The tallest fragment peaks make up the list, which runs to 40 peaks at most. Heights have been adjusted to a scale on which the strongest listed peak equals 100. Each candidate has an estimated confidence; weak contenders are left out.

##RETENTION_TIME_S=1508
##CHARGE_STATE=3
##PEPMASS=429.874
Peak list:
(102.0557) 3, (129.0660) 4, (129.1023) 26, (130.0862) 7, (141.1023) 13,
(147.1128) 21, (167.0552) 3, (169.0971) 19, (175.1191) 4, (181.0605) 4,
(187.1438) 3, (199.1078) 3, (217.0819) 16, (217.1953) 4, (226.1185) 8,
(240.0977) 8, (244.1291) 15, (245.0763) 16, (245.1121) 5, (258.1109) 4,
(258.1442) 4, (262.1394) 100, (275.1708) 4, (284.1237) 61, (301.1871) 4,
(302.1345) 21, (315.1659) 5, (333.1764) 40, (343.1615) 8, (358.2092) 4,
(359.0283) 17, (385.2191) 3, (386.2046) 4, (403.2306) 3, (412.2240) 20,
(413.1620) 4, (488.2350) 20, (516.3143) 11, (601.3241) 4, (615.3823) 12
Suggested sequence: not identified
Observed mass: 1286.600 Da

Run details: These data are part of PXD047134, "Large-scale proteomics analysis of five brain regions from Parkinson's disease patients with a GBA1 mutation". Sample origin: Homo sapiens. The sample: material: brain tissue; clinical group: idiopathic Parkinson's disease. Proteolytic enzyme: trypsin. How were the spectra acquired? On Q Exactive HF, using HCD.